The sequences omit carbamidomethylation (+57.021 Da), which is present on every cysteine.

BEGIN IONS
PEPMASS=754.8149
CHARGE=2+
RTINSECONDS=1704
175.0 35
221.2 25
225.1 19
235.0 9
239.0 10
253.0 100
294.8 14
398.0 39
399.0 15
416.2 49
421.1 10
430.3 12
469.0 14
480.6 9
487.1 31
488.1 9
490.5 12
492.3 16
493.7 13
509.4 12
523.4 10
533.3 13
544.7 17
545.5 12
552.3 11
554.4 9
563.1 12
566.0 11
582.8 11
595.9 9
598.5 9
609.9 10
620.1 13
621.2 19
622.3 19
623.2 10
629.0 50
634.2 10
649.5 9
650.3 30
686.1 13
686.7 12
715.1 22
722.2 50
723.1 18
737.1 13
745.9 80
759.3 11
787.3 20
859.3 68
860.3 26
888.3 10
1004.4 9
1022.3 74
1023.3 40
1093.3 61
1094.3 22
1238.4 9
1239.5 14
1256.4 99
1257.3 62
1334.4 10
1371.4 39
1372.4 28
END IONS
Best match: HDYAYHTEAMDR
Certainty: secure, 99%
Theoretical neutral mass: 1507.6150 Da | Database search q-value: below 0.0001 | From protein: Iron-only hydrogenase maturation rSAM protein HydG (hydG, D6GSQ0) | Taxon: Filifactor alocis | Observed mass: 1507.615 Da | Stretches of unproven order: E8-A9, M10-D11
Identified fragments: 175.0 is y1+; 225.1 is a2+; 235.0 is b2-H2O+; 253.0 is b2+; 398.0 is b3-H2O+; 399.0 is b3-H2O+ iso1; 416.2 is b3+; 421.1 is y3+; 430.3 is y7++; 469.0 is b4-H2O+; 487.1 is b4+; 488.1 is b4+ iso1; 544.7 is b9++; 621.2 is y5+; 622.3 is a5+; 629.0 is y10++; 650.3 is b5+; 722.2 is y6+; 723.1 is y6+ iso1; 745.9 is parent-H2O++; 759.3 is a6+; 787.3 is b6+; 859.3 is y7+; 860.3 is y7+ iso1; 888.3 is b7+; 1022.3 is y8+; 1023.3 is y8+ iso1; 1093.3 is y9+; 1094.3 is y9+ iso1; 1238.4 is y10-H2O+; 1256.4 is y10+; 1257.3 is y10+ iso1; 1334.4 is b11+; 1371.4 is y11+; 1372.4 is y11+ iso1

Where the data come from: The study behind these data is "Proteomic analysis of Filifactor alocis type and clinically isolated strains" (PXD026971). Biological source: Filifactor alocis. Plate-grown cells (FAA, anaerobic, 3 days) suspended in PBS, digested with PreOmics iST kit; nano-LC C18 (EASY-Spray) 110 min gradient, Orbitrap Fusion DDA, HCD ion trap MS/MS; pooled reference sample for Progenesis label-free quantification. Experimental condition: material: cells; medium: fastidious anaerobe agar; time: 3 days; extract: tryptic digest (PreOmics iST). Enzymatic digestion was performed using trypsin. MS instrument: Orbitrap Fusion | fragmentation: HCD. Fragments were measured at unit resolution, so match them within 0.5 m/z.